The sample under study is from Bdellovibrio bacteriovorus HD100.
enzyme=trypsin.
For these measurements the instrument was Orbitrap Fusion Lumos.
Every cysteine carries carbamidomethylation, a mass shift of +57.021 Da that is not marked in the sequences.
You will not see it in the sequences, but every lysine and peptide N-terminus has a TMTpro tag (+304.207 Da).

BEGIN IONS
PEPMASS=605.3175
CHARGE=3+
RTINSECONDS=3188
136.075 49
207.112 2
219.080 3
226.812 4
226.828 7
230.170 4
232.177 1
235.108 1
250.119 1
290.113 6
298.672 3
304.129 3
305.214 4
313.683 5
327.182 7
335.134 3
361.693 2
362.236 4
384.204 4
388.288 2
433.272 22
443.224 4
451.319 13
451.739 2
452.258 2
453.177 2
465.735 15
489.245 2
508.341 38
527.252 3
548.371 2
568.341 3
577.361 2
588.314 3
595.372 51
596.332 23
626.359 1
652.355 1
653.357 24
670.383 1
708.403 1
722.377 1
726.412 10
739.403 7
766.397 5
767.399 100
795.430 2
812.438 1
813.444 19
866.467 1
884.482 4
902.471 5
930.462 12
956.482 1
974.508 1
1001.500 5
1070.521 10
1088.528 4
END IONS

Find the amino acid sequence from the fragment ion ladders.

At charge 3+, a precursor m/z of 605.3175 gives a neutral mass of 1812.931 Da.

The y ladder begins at 19.018 (water plus a proton) and is read from the C-terminus:
y1 451.319: +432.301 = K(+304.21)
y2 508.341: +57.022 = G
y3 595.372: +87.031 = S
y4 726.412: +131.040 = M
y5 813.444: +87.032 = S
y6 884.482: +71.038 = A
Taking the last y ion from MH+ leaves 929.46 = an open gap

Here is the b series, read from the N-terminus and starting from a proton (1.007):
b1 362.236: +361.229 = G with the terminal +304.21
b2 433.272: +71.036 = A
b3 596.332: +163.060 = Y
b4 653.357: +57.025 = G
b5 767.399: +114.042 = N
b6 930.462: +163.063 = Y
b7 1001.500: +71.038 = A
b8 1088.528: +87.028 = S

The spectrum is assigned to GAYGNYASMSGK, calculated mass 1812.933 Da.

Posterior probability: 99%
Fragment assignments: 451.32 = y(1) +K, 508.34 = y(2) +G, 595.37 = y(3) +S, 726.41 = y(4) +M, 813.44 = y(5) +S, 884.48 = y(6) +A, 362.24 = b(1) +G, 433.27 = b(2) +A, 596.33 = b(3) +Y, 653.36 = b(4) +G, 767.40 = b(5) +N, 930.46 = b(6) +Y, 1001.50 = b(7) +A, 1088.53 = b(8) +S, 577.36 = y(3)-H2O, 708.40 = y(4)-H2O, 795.43 = y(5)-H2O, 866.47 = y(6)-H2O, 1070.52 = b(8)-H2O, 568.34 = a(3), 739.40 = a(5), 902.47 = a(6), 207.11 = int(AY-CO), 219.08 = int(SM), 235.11 = int(AY), 335.13 = int(YGN), 453.18 = int(YASM), 136.08 = Y immonium, 305.21 = intact tag